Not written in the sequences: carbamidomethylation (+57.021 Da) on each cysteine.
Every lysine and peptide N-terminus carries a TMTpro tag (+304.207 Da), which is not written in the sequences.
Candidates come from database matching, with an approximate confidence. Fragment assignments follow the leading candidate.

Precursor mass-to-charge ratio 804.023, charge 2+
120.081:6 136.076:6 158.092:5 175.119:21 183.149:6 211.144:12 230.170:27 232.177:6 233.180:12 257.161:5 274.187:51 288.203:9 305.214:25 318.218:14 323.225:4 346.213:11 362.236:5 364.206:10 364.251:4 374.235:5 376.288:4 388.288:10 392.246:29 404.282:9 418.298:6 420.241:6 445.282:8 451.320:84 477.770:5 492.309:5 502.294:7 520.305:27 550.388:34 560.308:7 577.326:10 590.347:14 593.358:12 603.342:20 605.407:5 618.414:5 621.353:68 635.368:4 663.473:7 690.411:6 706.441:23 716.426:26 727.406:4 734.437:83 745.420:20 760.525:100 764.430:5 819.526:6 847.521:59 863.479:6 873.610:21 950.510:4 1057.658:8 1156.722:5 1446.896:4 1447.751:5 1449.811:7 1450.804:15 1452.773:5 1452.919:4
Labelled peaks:
183.149 → int. LP-CO
211.144 → int. LP
305.214 → intact tag
364.251 → a1+
392.246 → b1+
451.320 → y1+
492.309 → a2+
502.294 → b2-H2O+
520.305 → b2+
550.388 → y2+
593.358 → a3+
603.342 → b3-H2O+
621.353 → b3+
663.473 → y3+
706.441 → a4+
716.426 → b4-H2O+
734.437 → b4+
760.525 → y4+
819.526 → a5+
847.521 → b5+
873.610 → y5+
1057.658 → b7+
1156.722 → b8+
Rank 1: SQTILPLVK (99%)
Bond coverage: 8 of 8

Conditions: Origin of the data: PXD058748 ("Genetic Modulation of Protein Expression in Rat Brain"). Biological source: Rattus norvegicus. Brain proteomes of two parental rat strains and 29 HXB/BXH recombinant inbred strains were profiled by TMT-based proteomics to map genetic regulation of protein expression. Runs are fractions of pooled TMT-labelled samples, so individual strains are mixed within each run. Digestion protease: trypsin. Fragmentation was carried out by HCD, with Orbitrap Fusion as the instrument.